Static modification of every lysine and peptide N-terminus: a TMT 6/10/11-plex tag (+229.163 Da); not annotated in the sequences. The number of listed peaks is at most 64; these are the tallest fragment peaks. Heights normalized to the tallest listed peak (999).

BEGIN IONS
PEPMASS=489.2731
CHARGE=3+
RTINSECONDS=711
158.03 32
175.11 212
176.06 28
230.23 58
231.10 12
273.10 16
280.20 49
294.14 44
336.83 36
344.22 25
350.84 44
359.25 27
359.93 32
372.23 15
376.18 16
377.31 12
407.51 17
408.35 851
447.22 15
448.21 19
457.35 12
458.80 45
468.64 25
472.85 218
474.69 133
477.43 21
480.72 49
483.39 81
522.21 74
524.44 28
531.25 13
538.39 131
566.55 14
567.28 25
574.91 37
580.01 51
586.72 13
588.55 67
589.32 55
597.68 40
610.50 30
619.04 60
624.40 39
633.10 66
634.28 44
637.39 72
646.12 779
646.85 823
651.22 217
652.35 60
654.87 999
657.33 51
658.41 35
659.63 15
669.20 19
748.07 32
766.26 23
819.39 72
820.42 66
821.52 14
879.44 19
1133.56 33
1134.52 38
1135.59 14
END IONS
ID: KLDEMTDR (firm, 99%)
Mods: only the fixed ones
Chemical formula: C56[13C]8H110N14[15N]2O20S
Share of listed intensity explained: 44%
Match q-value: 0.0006
Protein: Probable ATP-dependent RNA helicase DDX23 (DDX23, Q9BUQ8)
Precursor neutral mass: 1464.797 Da
Order taken from the database: T6-D7
Peak identities:
158.03,y1-NH3+
175.11,y1+
350.84,b2++
408.35,b3++
472.85,b4++
483.39,p-H2O+++
522.21,y4+
538.39,b5++
646.85,b7++
651.22,y5+
652.35,y5+ iso1
766.26,y6+
879.44,y7+

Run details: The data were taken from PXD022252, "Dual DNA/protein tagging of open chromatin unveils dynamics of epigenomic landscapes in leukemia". The sample was obtained from Homo sapiens. Conditions of this sample: material: nuclear lysate; extract: streptavidin enrichment of biotin-tagged chromatin proteins. The protease here was trypsin. Tandem mass spectra were obtained on LTQ Orbitrap by means of CID fragmentation. Fragment m/z values are accurate only to about 0.5.